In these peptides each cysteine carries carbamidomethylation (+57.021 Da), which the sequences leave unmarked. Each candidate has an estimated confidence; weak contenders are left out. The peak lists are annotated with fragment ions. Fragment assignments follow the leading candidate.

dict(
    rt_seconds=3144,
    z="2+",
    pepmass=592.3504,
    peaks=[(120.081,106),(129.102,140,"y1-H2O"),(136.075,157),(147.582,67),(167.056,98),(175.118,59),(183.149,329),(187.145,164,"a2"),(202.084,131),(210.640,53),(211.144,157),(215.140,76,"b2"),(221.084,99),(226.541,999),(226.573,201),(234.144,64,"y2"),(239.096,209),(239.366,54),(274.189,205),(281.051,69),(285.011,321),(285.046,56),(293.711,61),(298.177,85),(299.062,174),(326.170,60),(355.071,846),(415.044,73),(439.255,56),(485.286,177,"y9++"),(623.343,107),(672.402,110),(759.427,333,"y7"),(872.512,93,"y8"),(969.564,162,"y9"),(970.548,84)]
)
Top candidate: LTPLSPEVISK - very high, 99%
Modified residues: none
Elemental formula: C54H94N12O17
Calculated mass: 1182.6860 Da
Bonds covered: 4 of 10
Measured neutral mass: 1182.686 Da

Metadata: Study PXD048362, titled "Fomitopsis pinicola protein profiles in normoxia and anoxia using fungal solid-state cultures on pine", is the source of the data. Biological source: Fomitopsis pinicola. The digestion used trypsin. The measurements were made on Orbitrap Exploris 480.